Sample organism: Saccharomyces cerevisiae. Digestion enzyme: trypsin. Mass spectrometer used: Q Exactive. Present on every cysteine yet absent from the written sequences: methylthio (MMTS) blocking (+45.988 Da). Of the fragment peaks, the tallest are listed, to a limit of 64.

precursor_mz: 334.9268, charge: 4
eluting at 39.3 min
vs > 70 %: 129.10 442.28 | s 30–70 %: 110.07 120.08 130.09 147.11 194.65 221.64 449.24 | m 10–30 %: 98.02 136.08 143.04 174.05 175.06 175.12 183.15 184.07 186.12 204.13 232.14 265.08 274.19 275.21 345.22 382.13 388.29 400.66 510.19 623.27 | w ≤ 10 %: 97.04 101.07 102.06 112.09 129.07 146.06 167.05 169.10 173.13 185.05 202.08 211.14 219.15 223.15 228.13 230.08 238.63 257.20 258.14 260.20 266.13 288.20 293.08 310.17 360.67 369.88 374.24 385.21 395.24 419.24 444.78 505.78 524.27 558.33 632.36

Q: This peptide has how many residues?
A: Residue count: 12.

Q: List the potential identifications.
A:
#1 NDPLGAHEDIKK	0.99

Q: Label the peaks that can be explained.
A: immonium E = 102.06; immonium H = 110.07; y1-H2O = 129.10; y1-NH3 = 130.09; y1 = 147.11; y3(2+) = 194.65; a2 = 202.08; b2 = 230.08; y2-H2O = 257.20; int GAH = 266.13; y2 = 275.21; y10(3+) = 369.88; int HED = 382.13; y6(2+) = 385.21; y3 = 388.29; y8(2+) = 449.24; y9(2+) = 505.78; y5 = 632.36

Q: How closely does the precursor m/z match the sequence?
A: Compared with the calculated m/z (334.9268), the error amounts to -0.1 ppm.

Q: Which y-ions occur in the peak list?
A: y1, y2, y3, y5, y6, y8, y9 and y10.